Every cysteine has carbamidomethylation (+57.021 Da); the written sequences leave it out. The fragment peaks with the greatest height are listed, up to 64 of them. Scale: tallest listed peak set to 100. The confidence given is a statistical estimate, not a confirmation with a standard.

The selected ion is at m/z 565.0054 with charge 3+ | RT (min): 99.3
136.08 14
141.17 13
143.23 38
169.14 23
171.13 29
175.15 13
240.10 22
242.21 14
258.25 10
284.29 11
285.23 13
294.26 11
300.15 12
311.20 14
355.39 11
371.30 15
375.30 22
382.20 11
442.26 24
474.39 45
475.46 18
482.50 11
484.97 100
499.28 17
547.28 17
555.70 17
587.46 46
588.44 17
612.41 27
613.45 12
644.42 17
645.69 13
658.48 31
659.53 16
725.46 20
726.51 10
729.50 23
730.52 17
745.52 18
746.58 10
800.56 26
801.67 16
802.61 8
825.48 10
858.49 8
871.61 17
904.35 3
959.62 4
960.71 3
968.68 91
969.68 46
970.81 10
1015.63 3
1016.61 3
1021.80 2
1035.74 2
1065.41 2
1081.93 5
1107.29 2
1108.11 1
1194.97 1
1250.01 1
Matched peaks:
| m/z | ion |
|---|---|
| 175.15 | y1 |
| 375.30 | y3 |
| 474.39 | y4 |
| 587.46 | y5 |
| 294.26 | y5++ |
| 658.48 | y6 |
| 729.50 | y7 |
| 800.56 | y8 |
| 871.61 | y9 |
| 968.68 | y10 |
| 484.97 | y10++ |
| 171.13 | b2 |
| 242.21 | b3 |
| 499.28 | b6 |
| 612.41 | b7 |
| 725.46 | b8 |
| 1035.74 | b12 |
| 143.23 | a2 |
| 285.23 | a4 |
| 475.46 | y4 isotope |
| 588.44 | y5 isotope |
| 613.45 | b7 isotope |
| 659.53 | y6 isotope |
| 801.67 | y8 isotope |
| 969.68 | y10 isotope |
Best match: AVAADALIPAAAAIVSLR 0.99
Modifications: none; Monoisotopic mass: 1691.9934 Da; Precursor mass error: +0.6 ppm; Share of listed intensity explained: 65%; Cleavages seen: 13 of 17; Observed mass: 1691.994 Da

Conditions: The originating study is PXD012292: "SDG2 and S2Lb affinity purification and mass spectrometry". The analysed material came from Arabidopsis thaliana. Enzymatic digestion was performed using trypsin. Measurements were performed with Orbitrap Fusion as the instrument. Fragment tolerance: 0.5 m/z.